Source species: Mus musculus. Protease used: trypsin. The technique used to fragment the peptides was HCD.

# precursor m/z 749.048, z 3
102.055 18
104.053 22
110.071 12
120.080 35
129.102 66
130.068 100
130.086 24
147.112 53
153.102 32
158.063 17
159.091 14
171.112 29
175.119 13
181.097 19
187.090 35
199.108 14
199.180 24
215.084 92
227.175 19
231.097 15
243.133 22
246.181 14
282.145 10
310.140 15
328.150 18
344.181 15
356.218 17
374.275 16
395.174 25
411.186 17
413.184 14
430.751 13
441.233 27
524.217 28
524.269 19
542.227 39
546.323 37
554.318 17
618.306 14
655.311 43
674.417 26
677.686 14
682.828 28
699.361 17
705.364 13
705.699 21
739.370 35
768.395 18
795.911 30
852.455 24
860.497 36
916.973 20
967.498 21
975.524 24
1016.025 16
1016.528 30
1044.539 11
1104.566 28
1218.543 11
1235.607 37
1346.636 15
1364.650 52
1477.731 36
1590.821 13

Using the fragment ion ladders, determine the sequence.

Precursor: m/z 749.048; charge: 3+; neutral mass: 2244.122 Da.

y series read C-terminus first; origin at water plus a proton (19.018):
y1 147.112: +128.094 = K
y2 246.181: +99.069 = V
y3 374.275: +128.094 = K
y5 546.323: +172.048 = perhaps D + G (order unknown)
y6 674.417: +128.094 = K
y7 860.497: +186.080 = W
y8 975.524: +115.027 = D
y9 1104.566: +129.042 = E
y10 1235.607: +131.041 = M
y11 1364.650: +129.043 = E
y12 1477.731: +113.081 = L/I
y13 1590.821: +113.090 = L/I
End of the y ladder to MH+: 654.31 = an unresolved gap

The b-ion series, read from the N-terminus, with a start of 1.007 (one proton):
b1 158.063: +157.056 = M with the terminal +26.02
b2 215.084: +57.021 = G
b4 413.184: +198.100 = perhaps P + T (order unknown)
b5 542.227: +129.043 = E
b6 655.311: +113.084 = L/I
b7 768.395: +113.084 = L/I

Partial sequence: [Delta:H(2)C(2)]-MG<gap 198.100>ELLLEMEDWK<gap 172.048>KVK. Any L could be I.

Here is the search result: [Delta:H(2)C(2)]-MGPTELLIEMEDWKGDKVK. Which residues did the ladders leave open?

PT weighs 198.100, for the gap of 198.100.
GD weighs 172.048, for the gap of 172.048.
Calculated mass 2244.117 Da; observed 2244.122 Da.

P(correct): 90%
Fragment ions:
* 130.068 = a1
* 215.084 = b2
* 129.102 = y1-H2O
* 147.112 = y1
* 1364.650 = y11
* 655.311 = b6
* 542.227 = b5
* 546.323 = y5
* 1235.607 = y10
* 860.497 = y7
* 1477.731 = y12
* 187.090 = a2
* 739.370 = y12^2
* 795.911 = y13^2
* 1016.528 = y17^2 iso1
* 171.112 = int PT-CO
* 682.828 = y11^2
* 524.217 = b5-H2O
* 1104.566 = y9
* 441.233 = int PTEL
* 674.417 = y6
* 395.174 = b4-H2O
* 975.524 = y8
* 130.086 = y1-NH3
* 852.455 = y14^2
* 199.180 = int LL-CO
* 243.133 = int EL
* 104.053 = immonium M
* 967.498 = y16^2
* 916.973 = y15^2
* 227.175 = int LL
* 181.097 = int PT-H2O
* 328.150 = int PTE
* 102.055 = immonium E
* 768.395 = b7
* 554.318 = int PTELL
* 356.218 = int ELL
* 158.063 = b1
* 1016.025 = y17^2
* 374.275 = y3
* 344.181 = int TEL
* 231.097 = int TE
* 310.140 = int PTE-H2O
* 1346.636 = y11-H2O
* 159.091 = immonium W
* 246.181 = y2
* 677.686 = y17^3
* 618.306 = y10^2
* 199.108 = int PT
* 413.184 = b4
* 1590.821 = y13
* 430.751 = y7^2
* 1044.539 = y18^2